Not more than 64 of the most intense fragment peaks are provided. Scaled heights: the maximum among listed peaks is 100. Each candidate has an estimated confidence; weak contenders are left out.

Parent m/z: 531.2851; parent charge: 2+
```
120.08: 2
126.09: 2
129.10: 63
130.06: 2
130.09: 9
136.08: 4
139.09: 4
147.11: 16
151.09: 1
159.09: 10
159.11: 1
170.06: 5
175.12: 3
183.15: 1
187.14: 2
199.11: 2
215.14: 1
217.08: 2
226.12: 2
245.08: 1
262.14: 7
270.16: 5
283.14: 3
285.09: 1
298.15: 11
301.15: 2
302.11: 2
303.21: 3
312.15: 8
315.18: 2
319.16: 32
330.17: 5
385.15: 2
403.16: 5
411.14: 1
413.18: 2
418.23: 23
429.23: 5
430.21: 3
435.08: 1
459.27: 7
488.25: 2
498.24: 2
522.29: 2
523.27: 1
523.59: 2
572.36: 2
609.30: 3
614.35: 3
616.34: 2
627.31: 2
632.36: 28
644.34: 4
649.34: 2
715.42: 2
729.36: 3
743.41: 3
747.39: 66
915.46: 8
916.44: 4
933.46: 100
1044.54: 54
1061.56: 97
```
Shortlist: {"KWDTLVGDK": "almost certain"}
Modified residues: none
Monoisotopic mass: 1060.5553 Da
Precursor error: +0.3 ppm
Share of listed intensity explained: 80%
Bond coverage: 7 of 8
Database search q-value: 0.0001
Taxon: Plasmodium falciparum
Precursor neutral mass: 1060.556 Da
Order taken from the database: T4-L5
Annotation: 147.11 y_1; 262.14 y_2; 319.16 y_3; 418.23 y_4; 632.36 y_6; 747.39 y_7; 933.46 y_8; 315.18 b_2; 430.21 b_3; 644.34 b_5; 743.41 b_6; 915.46 b_8; 129.10 y_1-H2O; 130.09 y_1-NH3; 301.15 y_3-H2O; 614.35 y_6-H2O; 916.44 y_8-NH3; 298.15 b_2-NH3; 413.18 b_3-NH3; 627.31 b_5-NH3; 715.42 a_6; 1061.56 precursor; 187.14 TL-CO internal; 215.14 TL internal; 217.08 DT internal; 302.11 WD internal; 312.15 DTL-H2O internal; 330.17 DTL internal; 385.15 WDT-H2O internal; 403.16 WDT internal; 429.23 DTLV internal; 159.09 immonium W

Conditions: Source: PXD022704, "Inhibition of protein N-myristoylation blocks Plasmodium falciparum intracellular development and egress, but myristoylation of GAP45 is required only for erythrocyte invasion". Organism of origin: Plasmodium falciparum 3D7. Sample conditions: strain: 3D7; material: schizont-stage parasites (saponin-lysed infected erythrocytes); treatment: vehicle (DMSO); time: 11 hours labelling, 34 to 45 hours post-invasion; medium: RPMI 1640 with Albumax II; extract: YnMyr-labelled proteins, neutravidin enriched. Protease for the digest: trypsin. Measurements were performed with Q Exactive as the instrument.